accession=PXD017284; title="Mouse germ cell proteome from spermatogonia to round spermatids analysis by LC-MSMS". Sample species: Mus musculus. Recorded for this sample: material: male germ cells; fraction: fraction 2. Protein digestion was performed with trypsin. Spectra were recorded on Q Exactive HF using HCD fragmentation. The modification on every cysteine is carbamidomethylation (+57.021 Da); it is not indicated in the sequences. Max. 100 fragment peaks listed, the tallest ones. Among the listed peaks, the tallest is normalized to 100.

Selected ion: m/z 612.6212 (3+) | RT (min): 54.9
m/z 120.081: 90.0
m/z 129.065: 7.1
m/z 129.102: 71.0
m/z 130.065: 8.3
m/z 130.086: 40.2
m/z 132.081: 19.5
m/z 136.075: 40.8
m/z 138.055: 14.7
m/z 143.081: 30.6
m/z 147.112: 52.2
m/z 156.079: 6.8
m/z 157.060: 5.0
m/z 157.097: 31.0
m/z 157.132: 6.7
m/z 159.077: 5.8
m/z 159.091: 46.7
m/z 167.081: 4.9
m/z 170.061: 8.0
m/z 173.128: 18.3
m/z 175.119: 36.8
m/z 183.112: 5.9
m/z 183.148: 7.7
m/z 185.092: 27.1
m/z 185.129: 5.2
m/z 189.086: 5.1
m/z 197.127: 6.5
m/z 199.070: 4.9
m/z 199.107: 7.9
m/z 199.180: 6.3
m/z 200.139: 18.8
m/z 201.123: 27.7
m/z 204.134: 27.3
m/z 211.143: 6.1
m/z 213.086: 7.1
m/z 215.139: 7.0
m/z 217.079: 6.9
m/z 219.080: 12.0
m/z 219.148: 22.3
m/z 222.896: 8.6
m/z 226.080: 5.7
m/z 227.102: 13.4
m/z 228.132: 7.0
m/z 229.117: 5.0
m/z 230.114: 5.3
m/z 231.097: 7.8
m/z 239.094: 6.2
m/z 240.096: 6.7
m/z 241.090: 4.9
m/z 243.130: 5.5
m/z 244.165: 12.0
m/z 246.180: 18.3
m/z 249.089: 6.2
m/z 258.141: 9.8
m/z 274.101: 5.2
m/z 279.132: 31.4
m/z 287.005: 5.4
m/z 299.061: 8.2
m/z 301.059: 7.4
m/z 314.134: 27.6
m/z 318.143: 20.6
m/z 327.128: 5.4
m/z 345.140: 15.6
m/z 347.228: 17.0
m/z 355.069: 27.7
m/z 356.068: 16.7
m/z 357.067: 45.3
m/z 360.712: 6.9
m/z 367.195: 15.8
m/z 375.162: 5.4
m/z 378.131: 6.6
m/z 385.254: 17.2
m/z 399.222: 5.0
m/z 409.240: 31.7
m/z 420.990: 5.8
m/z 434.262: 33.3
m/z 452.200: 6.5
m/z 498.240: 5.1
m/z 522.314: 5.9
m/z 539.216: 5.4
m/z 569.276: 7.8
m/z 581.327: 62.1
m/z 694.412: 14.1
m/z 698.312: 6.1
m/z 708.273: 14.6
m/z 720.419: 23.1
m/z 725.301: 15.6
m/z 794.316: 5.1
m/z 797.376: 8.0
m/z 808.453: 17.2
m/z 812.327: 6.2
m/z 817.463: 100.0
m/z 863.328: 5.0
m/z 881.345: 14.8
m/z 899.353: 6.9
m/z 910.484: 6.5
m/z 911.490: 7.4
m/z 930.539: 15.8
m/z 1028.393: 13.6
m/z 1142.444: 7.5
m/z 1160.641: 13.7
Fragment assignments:
y1 +K: 147.112
y2 +V: 246.180
y3 +T: 347.228
y4 +S: 434.262
y5 +F: 581.327
y6 +I: 694.412
y7 +N: 808.453
b4: 452.200
b7 +GTD: 725.301
b8 +S: 812.327
b9 +S: 899.353
b10 +E: 1028.393
b11 +N: 1142.444
y1-18: 129.102
y1-17: 130.086
b8-18: 794.316
b9-18: 881.345
internal GTD: 274.101
imm. F: 120.081
imm. W: 159.091
Possible sequences:
* WGAHGTDSSENIFSTVK	near certain, 99%
Modified residues: none; Monoisotopic mass: 1834.8486 Da; Mass error: -3.7 ppm; Share of listed intensity explained: 33%; Source protein: Intraflagellar transport-associated protein (Iftap, Q9CQI4); Neutral mass: 1834.842 Da; Order not fixed by the main ion series: W1-H4, G5-D7